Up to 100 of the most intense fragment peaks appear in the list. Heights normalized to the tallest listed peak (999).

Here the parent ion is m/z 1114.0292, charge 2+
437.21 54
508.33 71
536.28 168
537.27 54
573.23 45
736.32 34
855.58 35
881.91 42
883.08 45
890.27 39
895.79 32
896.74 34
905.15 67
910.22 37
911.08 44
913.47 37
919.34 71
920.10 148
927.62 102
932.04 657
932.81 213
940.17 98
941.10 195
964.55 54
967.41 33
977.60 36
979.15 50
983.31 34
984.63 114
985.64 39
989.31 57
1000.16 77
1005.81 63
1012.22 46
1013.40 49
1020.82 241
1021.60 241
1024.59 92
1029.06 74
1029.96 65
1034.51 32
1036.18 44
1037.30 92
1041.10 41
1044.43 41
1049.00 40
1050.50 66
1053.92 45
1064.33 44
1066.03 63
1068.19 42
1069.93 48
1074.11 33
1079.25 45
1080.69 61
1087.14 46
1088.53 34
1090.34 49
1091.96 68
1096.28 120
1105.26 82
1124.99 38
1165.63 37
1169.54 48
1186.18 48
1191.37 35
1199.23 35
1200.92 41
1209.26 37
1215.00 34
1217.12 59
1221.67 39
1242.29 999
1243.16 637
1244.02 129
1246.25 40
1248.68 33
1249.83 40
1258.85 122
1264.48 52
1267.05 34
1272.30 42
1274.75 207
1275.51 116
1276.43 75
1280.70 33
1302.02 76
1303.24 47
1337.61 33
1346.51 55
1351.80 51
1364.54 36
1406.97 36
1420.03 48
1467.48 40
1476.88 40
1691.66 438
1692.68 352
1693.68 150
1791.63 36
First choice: ADLHVPFTC[Carbamidomethyl]SVTYYGPSGQK
P(correct): 90%
Alternatives: -
Theoretical neutral mass: 2226.0416 Da | Precursor error: +1.0 ppm | Share of listed intensity explained: 19% | Bond coverage: 6 of 19 | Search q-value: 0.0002 | Protein match: CD166 antigen (ALCAM, A0A9L0TGI1) | Residues: 212-231 | Protein's organism: Equus caballus | Residues the ladder does not order: A1-D2, L3-H4, P6-T8, C9-Y13, G15-K20
Labelled peaks:
y6 573.23
y7 736.32
y12 1346.51
y15 1691.66
y18²⁺ 1020.82
b4 437.21
b5 536.28
y9-NH3 983.31
y11-NH3 1169.54
a5 508.33
a9 1013.40
prec-H2O²⁺ 1105.26
b5 13C 537.27
y15 13C 1692.68

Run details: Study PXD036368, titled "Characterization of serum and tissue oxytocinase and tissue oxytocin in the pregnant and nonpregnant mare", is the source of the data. Species of origin: Equus caballus. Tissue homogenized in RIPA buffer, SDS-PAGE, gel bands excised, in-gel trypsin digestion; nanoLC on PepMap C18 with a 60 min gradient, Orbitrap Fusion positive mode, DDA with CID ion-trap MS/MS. The protein sample was treated with trypsin for digestion. The spectra were recorded on Orbitrap Fusion. Fragments were measured at unit resolution, so match them within 0.5 m/z.